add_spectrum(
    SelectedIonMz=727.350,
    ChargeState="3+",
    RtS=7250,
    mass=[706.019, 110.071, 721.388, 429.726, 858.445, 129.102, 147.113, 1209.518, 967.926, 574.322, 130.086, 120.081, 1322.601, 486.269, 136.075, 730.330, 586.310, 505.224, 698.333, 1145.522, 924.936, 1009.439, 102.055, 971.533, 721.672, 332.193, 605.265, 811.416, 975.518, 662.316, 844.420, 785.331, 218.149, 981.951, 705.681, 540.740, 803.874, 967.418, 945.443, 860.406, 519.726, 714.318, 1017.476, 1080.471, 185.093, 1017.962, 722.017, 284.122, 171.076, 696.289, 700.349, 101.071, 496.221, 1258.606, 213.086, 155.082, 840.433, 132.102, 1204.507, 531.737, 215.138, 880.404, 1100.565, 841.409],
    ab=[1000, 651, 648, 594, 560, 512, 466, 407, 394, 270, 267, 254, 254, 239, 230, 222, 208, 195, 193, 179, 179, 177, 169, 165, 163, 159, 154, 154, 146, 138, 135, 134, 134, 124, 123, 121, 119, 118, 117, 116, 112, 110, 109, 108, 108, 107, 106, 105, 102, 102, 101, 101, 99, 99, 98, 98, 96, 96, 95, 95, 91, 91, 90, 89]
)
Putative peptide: TYRGM(ox)TPGEAEIHFLENAK (very high)
Elemental formula: C95H146N26O31S
Calculated mass: 2179.0368 Da
Explained intensity: 78%
Cleavages seen: 11 of 18
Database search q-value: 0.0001
Protein's organism: Homo sapiens
Order not shown by the fragments: T1-G8
Peak labels: 102.06 -> imm E, 110.07 -> imm H, 120.08 -> imm F, 129.10 -> y1-H2O, 130.09 -> y1-NH3, 136.08 -> imm Y, 147.11 -> y1, 155.08 -> internal PG, 218.15 -> y2, 284.12 -> internal PGE, 332.19 -> y3, 429.73 -> y7²⁺, 486.27 -> y8²⁺, 496.22 -> b9-H2O²⁺, 505.22 -> b9²⁺, 531.74 -> b10-H2O²⁺, 540.74 -> b10²⁺, 574.32 -> y5, 586.31 -> y10²⁺, 605.27 -> b11²⁺, 706.02 -> prec-CH4SO³⁺, 721.39 -> y6, 721.67 -> prec-NH3³⁺, 730.33 -> b13²⁺, 803.87 -> b14²⁺, 840.43 -> y7-H2O, 841.41 -> y7-NH3, 858.45 -> y7, 860.41 -> b15²⁺, 880.40 -> b8, 924.94 -> b16²⁺, 945.44 -> b9-CH4SO, 971.53 -> y8, 981.95 -> b17²⁺, 1009.44 -> b9, 1017.48 -> b18²⁺, 1080.47 -> b10, 1100.57 -> y9, 1145.52 -> b11-CH4SO, 1209.52 -> b11, 1258.61 -> b12-CH4SO, 1322.60 -> b12

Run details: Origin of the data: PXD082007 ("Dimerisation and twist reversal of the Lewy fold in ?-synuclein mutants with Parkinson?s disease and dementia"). Derived from Homo sapiens. The sample: material: brain; extract: sarkosyl-insoluble fraction; method: label-free LC-MS/MS, Q Exactive Plus. For digestion, trypsin was used. The fragmentation method was HCD.